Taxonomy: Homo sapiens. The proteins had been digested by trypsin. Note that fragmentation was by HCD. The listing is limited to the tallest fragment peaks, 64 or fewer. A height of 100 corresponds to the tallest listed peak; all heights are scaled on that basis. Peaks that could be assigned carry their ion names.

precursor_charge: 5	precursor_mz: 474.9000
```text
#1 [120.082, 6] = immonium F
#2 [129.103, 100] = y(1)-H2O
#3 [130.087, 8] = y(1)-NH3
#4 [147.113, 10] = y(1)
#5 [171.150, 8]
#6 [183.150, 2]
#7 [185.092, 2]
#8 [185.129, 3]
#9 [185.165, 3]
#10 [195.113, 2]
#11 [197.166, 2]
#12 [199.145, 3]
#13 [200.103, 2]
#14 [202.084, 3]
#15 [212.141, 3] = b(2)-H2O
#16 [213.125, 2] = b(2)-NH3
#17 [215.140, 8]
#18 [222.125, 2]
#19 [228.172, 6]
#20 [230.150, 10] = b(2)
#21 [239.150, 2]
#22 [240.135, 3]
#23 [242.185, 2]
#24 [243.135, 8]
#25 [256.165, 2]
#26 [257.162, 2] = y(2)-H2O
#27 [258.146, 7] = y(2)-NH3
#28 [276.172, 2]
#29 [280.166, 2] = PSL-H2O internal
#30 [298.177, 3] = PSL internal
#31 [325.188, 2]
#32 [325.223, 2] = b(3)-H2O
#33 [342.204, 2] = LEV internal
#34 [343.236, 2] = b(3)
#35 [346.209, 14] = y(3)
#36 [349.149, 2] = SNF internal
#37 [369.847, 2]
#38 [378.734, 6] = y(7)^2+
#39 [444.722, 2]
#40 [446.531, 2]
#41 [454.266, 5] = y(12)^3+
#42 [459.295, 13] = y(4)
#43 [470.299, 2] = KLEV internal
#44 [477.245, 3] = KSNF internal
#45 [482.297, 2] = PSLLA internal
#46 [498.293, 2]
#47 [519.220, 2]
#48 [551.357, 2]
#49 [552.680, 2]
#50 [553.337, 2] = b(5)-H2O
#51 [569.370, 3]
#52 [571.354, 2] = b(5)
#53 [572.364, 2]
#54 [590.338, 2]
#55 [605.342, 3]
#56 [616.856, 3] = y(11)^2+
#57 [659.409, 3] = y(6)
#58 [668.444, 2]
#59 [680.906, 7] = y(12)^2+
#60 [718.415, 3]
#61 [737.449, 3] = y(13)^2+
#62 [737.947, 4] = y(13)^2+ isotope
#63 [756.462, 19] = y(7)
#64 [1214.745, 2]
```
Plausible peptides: {"TKLEVKVVIKSNFKPSLLAQK": "good, 90%"}
Chemical formula: C110H192N28O29
Monoisotopic mass: 2369.4410 Da
Matched intensity: 72%
From protein: AP-2 complex subunit mu (AP2M1, Q96CW1)
Protein positions: 299-319
Residues whose order the peaks leave open: T1-K2, E4-V5, K6-V8, S11-K14, S16-L17, A19-Q20